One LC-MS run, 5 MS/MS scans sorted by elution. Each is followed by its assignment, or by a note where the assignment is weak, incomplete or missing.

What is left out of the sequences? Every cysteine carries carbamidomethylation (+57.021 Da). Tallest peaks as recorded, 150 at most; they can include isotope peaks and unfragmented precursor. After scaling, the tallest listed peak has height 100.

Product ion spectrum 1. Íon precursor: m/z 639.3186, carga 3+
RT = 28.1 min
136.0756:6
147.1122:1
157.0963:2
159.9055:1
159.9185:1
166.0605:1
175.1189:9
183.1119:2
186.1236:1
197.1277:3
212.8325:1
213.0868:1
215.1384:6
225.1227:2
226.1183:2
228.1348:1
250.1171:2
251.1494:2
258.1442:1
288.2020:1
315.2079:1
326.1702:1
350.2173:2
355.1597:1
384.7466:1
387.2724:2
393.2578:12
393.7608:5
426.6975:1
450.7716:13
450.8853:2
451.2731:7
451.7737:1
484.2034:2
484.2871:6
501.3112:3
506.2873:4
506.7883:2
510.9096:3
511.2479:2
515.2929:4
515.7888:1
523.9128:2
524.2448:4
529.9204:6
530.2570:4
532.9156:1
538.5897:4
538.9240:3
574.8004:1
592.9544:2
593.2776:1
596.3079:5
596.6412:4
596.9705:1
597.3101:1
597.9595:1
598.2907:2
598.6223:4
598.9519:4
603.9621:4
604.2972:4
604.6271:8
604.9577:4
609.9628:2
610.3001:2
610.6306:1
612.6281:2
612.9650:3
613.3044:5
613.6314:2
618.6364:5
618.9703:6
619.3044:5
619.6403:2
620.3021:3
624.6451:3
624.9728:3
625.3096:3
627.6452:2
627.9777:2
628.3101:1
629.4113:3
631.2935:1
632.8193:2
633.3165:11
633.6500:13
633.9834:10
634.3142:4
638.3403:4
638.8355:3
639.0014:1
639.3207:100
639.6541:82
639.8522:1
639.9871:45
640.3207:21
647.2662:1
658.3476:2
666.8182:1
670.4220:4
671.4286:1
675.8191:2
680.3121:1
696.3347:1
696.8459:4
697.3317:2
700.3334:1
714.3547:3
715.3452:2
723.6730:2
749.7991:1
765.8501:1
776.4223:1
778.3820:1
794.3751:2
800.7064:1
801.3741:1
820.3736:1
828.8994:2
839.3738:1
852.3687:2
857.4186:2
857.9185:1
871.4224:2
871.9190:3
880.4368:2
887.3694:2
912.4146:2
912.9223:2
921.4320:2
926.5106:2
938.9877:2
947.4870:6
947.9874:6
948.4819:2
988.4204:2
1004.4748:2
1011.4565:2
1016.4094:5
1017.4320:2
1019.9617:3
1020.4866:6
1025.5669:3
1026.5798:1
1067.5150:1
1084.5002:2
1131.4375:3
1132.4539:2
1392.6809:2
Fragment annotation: 175.1189 [y1]; 288.2020 [y2]; 387.2724 [y3]; 501.3112 [y4]; 629.4113 [y5]; 315.2079 [y5²⁺]; 393.2578 [y6²⁺]; 450.7716 [y7²⁺]; 515.2929 [y8²⁺]; 887.3694 [b7]; 1016.4094 [b8]; 1131.4375 [b9]; 871.4224 [b14²⁺]; 484.2871 [y4-NH3]; 384.7466 [y6-NH3²⁺]; 506.2873 [y8-H2O²⁺]; 988.4204 [a8]; 633.3165 [prec-H2O³⁺]; 639.3207 [prec³⁺]; 136.0756 [Y immonium]; 393.7608 [y6²⁺ M+1]; 451.2731 [y7²⁺ M+1]; 451.7737 [y7²⁺ M+2]; 506.7883 [y8-H2O²⁺ M+1]; 633.6500 [prec-H2O³⁺ M+1]; 633.9834 [prec-H2O³⁺ M+2]; 634.3142 [prec-H2O³⁺ M+3]; 639.6541 [prec³⁺ M+1]; 639.9871 [prec³⁺ M+2]; 640.3207 [prec³⁺ M+3]; 871.9190 [b14²⁺ M+1]
Interpretation: ELTYQTEEDRKNVLR, carrying a sodium ion in place of a proton (+21.982 Da) at an undetermined site (confidence 0.90)

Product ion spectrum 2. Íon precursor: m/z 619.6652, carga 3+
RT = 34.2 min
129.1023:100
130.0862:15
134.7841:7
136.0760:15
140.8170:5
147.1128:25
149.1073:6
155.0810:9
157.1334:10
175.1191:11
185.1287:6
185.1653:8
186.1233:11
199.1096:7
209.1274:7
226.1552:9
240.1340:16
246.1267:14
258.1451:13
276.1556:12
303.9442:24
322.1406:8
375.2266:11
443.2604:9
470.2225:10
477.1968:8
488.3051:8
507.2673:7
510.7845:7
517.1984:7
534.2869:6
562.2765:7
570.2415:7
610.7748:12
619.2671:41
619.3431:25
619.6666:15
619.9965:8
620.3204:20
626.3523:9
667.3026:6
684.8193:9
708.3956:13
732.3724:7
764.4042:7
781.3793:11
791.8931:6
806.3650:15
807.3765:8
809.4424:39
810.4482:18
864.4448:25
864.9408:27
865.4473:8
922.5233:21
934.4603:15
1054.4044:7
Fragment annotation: 147.1128 [y1]; 276.1556 [y2]; 375.2266 [y3]; 488.3051 [y4]; 708.3956 [y6]; 809.4424 [y7]; 922.5233 [y8]; 626.3523 [y12²⁺]; 864.4448 [y16²⁺]; 226.1552 [b2]; 806.3650 [b8]; 934.4603 [b9]; 129.1023 [y1-H2O]; 130.0862 [y1-NH3]; 258.1451 [y2-H2O]; 209.1274 [b2-NH3]; 732.3724 [b14-H2O²⁺]; 199.1096 [int. PT]; 322.1406 [int. TGY]; 477.1968 [int. PTYD]; 136.0760 [Y immonium]; 810.4482 [y7 M+1]; 864.9408 [y16²⁺ M+1]; 865.4473 [y16²⁺ M+2]
Interpretation: KPTYDGGSKITGYIVEK isolated at M+1 (confidence 0.99)
Intensity explained: 55%
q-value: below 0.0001
Protein match: Titin (Ttn, A2ASS6)
Residues whose order the peaks leave open: T3-D5, G6-S8, G12-Y13

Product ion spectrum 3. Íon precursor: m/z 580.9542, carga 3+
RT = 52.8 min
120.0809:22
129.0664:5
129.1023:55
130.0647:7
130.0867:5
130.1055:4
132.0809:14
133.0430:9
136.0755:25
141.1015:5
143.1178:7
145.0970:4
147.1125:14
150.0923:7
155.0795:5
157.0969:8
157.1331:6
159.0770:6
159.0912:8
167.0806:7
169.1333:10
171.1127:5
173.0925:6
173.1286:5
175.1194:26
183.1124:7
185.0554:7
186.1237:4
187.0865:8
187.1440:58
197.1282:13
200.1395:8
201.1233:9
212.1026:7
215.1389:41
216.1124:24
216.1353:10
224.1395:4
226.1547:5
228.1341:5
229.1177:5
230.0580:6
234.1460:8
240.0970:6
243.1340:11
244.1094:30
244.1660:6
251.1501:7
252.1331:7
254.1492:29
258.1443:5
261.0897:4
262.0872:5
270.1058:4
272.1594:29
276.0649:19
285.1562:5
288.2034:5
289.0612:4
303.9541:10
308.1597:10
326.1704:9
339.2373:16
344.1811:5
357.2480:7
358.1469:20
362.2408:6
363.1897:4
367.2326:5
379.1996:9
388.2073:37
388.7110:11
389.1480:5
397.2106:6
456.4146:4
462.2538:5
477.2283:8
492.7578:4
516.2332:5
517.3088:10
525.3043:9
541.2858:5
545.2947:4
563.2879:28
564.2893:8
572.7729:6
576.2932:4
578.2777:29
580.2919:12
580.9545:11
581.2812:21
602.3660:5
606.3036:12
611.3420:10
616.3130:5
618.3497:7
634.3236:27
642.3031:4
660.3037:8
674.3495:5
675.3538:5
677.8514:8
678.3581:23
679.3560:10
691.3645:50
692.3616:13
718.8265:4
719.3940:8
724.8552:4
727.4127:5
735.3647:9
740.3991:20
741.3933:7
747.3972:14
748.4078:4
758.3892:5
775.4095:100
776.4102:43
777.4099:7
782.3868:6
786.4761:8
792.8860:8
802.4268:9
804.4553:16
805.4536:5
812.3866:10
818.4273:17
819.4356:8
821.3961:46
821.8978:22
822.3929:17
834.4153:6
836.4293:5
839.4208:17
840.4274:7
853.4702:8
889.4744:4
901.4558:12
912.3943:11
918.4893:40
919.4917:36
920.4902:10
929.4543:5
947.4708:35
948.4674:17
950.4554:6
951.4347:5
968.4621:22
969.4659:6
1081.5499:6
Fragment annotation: 175.1194 [y1]; 288.2034 [y2]; 517.3088 [y5]; 618.3497 [y6]; 719.3940 [y7]; 492.7578 [y9²⁺]; 677.8514 [y12²⁺]; 735.3647 [y13²⁺]; 792.8860 [y14²⁺]; 821.3961 [y15²⁺]; 157.0969 [b2]; 812.3866 [y15-H2O²⁺]; 718.8265 [b14-NH3²⁺]; 129.1023 [a2]; 580.9545 [prec³⁺]; 159.0912 [W immonium]; 130.1055 [a2 M+1]; 821.8978 [y15²⁺ M+1]; 822.3929 [y15²⁺ M+2]
Interpretation: VGDDAWIKDTTGTALR + a sodium ion in place of a proton (+21.982 Da) (site open) (confidence 0.40); else other (confidence 0.60)

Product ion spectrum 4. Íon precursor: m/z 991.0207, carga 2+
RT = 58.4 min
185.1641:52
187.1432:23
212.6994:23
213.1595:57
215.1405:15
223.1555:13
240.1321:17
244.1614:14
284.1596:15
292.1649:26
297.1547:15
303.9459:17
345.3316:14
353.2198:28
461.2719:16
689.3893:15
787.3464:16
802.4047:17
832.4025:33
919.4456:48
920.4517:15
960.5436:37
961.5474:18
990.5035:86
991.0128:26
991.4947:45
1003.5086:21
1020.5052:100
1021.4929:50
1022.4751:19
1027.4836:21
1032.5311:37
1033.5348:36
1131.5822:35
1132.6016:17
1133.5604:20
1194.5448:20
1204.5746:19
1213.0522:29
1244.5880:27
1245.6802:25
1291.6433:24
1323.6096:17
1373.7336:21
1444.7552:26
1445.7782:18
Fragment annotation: 832.4025 [y7]; 919.4456 [y8]; 1032.5311 [y9]; 1131.5822 [y10]; 1373.7336 [y12]; 1444.7552 [y13]; 215.1405 [b2]; 1245.6802 [b12]; 284.1596 [b3-H2O]; 187.1432 [a2]; 920.4517 [y8 M+1]; 1033.5348 [y9 M+1]
Interpretation: TISAYAELVISPSERTDK isolated at M+1 (confidence 0.90)
Intensity explained: 26%
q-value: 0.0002
Protein match: Titin (Ttn, A2ASS6)
Residues whose order the peaks leave open: T1-I2, S3-Y5, E7-L8, S13-K18

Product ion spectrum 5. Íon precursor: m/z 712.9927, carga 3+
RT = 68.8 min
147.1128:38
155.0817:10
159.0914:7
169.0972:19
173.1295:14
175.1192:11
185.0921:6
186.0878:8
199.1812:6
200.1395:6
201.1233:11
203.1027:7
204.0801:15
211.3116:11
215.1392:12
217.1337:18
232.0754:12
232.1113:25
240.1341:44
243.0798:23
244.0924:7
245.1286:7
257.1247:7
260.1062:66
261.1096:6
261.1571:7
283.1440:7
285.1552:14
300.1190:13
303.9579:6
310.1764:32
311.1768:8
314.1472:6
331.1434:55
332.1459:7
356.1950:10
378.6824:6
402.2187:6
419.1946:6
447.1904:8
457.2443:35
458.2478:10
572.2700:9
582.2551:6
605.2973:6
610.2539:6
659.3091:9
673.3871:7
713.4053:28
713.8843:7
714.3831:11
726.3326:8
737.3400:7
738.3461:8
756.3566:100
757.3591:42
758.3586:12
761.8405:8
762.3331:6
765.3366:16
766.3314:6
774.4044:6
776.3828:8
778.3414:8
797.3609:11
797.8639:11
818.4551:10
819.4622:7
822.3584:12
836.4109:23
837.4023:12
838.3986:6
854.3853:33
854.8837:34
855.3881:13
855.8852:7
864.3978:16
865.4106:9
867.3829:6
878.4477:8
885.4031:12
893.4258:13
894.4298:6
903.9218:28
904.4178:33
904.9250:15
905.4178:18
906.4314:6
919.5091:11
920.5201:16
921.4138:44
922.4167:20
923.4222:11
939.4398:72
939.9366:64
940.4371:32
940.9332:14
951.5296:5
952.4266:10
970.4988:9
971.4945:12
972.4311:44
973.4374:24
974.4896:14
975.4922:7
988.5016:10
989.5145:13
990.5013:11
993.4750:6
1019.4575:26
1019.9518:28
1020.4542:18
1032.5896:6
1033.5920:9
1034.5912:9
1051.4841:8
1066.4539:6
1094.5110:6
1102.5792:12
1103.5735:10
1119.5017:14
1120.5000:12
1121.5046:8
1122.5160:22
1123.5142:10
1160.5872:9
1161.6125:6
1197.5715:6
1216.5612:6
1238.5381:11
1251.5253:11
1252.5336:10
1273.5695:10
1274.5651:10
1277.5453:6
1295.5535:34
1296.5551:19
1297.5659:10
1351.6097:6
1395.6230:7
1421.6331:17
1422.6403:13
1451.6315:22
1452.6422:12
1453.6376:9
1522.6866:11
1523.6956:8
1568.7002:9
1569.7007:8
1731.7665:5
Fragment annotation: no assignments
Interpretation: none found

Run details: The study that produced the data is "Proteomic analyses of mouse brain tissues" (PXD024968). Organism(s): Mus musculus. The proteins were cleaved with trypsin. Fragmentation was carried out by HCD, with Q Exactive HF as the instrument.